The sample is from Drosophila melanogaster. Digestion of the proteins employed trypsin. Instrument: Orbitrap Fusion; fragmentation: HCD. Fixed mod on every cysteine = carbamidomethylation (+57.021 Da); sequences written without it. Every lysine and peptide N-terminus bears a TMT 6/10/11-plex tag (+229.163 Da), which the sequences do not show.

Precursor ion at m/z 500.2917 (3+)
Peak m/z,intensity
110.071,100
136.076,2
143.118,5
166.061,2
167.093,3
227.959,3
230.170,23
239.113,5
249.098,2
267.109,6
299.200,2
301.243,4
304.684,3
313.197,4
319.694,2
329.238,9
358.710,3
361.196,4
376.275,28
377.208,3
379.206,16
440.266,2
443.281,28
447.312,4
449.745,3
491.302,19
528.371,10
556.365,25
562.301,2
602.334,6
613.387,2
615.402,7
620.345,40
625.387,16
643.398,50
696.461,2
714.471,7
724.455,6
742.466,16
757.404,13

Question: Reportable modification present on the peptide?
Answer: None to report.

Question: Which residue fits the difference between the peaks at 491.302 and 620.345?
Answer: The spacing of 129.043 matches glutamate (E), whose residue mass is 129.043.

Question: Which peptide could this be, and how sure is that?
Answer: {"VNLSVHEDK": "99%"}

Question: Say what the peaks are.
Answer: {"immonium H": 110.07, "b4": 643.40, "y3": 620.35, "y1": 376.28, "b2": 443.28, "b3": 556.37, "intact tag": 230.17, "y2": 491.30, "b5": 742.47, "y4++": 379.21, "b4-H2O": 625.39, "y4": 757.40, "a3": 528.37, "b1": 329.24, "a4": 615.40, "a5": 714.47, "b5-H2O": 724.46, "y3-H2O": 602.33, "internal HE": 267.11, "internal HE-CO": 239.11, "a1": 301.24, "internal HE-H2O": 249.10, "b6++": 440.27, "b8++": 562.30}

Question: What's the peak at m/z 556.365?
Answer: Assignment for m/z 556.365: b3, i.e. the first 3 residues (VNL), charge 1+.

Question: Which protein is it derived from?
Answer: Kinesin heavy chain (Khc, P17210), residues 158 to 166; number of other genes with the same peptide: 1.

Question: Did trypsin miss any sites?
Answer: No.